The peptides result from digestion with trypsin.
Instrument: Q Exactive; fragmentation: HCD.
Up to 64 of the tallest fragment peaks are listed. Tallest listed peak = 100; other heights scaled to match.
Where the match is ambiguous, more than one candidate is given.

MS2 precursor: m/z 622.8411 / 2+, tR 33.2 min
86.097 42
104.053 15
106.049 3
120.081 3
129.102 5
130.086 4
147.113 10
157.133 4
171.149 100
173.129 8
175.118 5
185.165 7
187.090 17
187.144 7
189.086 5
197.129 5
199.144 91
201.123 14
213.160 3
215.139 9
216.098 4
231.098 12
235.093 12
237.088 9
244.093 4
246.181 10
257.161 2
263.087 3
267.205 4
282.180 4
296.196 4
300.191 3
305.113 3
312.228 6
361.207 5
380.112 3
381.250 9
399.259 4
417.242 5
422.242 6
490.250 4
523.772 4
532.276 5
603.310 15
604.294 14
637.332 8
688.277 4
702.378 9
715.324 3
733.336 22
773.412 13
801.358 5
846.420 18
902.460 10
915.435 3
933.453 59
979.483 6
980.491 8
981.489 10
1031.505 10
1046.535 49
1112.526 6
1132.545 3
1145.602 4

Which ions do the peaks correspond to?
- a_2, 171.149
- b_2, 199.144
- y_8, 933.453
- y_9, 1046.535
- Imm-L/I, 86.097
- y_6, 733.336
- y_7, 846.420
- y_5, 604.294
- internal IS, 201.123
- y_2, 246.181
- y_1, 147.113
- b_9-H2O, 981.489
- b_4-H2O, 381.250
- internal IS-CO, 173.129
- internal VI-CO, 185.165
- b_3, 312.228
- y_1-H2O, 129.102
- y_3, 361.207
- y_1-NH3, 130.086
- b_4, 399.259
- internal VIS-H2O, 282.180
- y_4, 490.250
- y_10, 1145.602
- internal EN, 244.093
- internal EN-CO, 216.098
- y_9++, 523.772
- internal VI, 213.160
- y_6-H2O, 715.324
- y_8-H2O, 915.435
- internal VIS, 300.191

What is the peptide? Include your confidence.
VVISIENEDVK
Reliability: very high

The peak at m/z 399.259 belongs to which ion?
You are looking at b_4 at m/z 399.259, which corresponds to the first 4 residues (VVIS), charge 1+.

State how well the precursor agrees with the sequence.
+1.3 ppm, based on a calculated m/z of 622.8403.

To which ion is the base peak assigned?
m/z 171.149 is assigned as a_2, that is, the first 2 residues (VV), charge 1+, minus CO.

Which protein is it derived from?
Apolipophorin (PSYICH_LOCUS3168, A0A9P0CET2), residues 985 to 995.